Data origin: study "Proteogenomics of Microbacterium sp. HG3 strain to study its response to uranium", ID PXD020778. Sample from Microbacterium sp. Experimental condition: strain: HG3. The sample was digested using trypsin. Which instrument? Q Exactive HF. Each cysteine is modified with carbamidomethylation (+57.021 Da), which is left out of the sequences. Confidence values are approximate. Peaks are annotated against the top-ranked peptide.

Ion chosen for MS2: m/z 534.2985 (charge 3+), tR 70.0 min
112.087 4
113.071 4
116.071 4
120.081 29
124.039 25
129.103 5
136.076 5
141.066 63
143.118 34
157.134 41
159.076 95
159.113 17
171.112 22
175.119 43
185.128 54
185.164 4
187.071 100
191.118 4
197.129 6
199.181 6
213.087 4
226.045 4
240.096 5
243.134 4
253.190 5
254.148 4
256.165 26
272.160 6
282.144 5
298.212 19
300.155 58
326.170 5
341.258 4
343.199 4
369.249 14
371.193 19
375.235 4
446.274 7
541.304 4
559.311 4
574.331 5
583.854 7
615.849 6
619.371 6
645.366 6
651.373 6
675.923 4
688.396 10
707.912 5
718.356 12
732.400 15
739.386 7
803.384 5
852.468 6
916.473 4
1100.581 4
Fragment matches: 175.119 [y1+ +R], 559.311 [y9++], 615.849 [y10++ +L], 651.373 [y11++ +A], 707.912 [y12++ +L], 187.071 [b2+ +GE], 300.155 [b3+ +L], 371.193 [b4+ +A], 803.384 [y6-NH3+], 916.473 [y7-NH3+], 1100.581 [y9-NH3+], 583.854 [y10-CH4SO++], 619.371 [y11-CH4SO++], 282.144 [b3-H2O+], 159.076 [a2+], 272.160 [a3+], 343.199 [a4+], 157.134 [internal LA-CO], 185.128 [internal LA], 243.134 [internal EL], 256.165 [internal ALA], 298.212 [internal LAL], 369.249 [internal LALA], 112.087 [imm R-NH3]
Peptide call: GELALAILVENM(+15.99)RR
ID confidence: 90%
Modified residues: oxidation on M12; Formula: C68H121N21O21S; Monoisotopic mass: 1599.8767 Da; Error: -1.9 ppm; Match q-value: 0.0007; Neutral mass: 1599.874 Da; Residues the ladder does not order: G1-E2, A6-R13